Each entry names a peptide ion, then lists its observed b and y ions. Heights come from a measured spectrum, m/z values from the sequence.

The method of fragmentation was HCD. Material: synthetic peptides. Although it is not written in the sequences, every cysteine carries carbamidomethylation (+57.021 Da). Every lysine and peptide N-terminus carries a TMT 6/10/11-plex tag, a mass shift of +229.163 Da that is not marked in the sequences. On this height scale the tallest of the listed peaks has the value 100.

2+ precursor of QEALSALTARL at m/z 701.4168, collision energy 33
358.23	100 [b1]
359.24	43 [y3]
460.29	14 [y4]
487.27	100 [b2]
522.81	43 [y10 2+]
558.31	57 [b3]
635.87	29 [b10 2+]
644.41	14 [y6]
671.39	57 [b4]
731.44	43 [y7]
758.42	29 [b5]
829.46	43 [b6]
844.53	14 [y8]
915.56	29 [y9]
942.55	29 [b7]
1044.60	43 [y10]

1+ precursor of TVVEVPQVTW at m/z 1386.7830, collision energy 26
331.22	1 [b1]
430.29	3 [b2]
529.35	7 [b3]
630.32	10 [y5]
658.40	30 [b4]
757.47	100 [b5]
854.52	2 [b6]
982.58	8 [b7]
1081.65	19 [b8]
1182.69	11 [b9]

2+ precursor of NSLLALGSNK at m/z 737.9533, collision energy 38
344.21	52 [b1]
376.28	39 [y1]
431.25	83 [b2]
490.32	26 [y2]
544.33	100 [b3]
577.35	27 [y3]
634.37	100 [y4]
657.41	93 [b4]
728.45	98 [b5]
747.46	58 [y5]
818.49	67 [y6]
841.53	34 [b6]
898.56	14 [b7]
931.58	34 [y7]
985.59	7 [b8]
1044.66	12 [y8]
1099.63	5 [b9]
1131.69	11 [y9]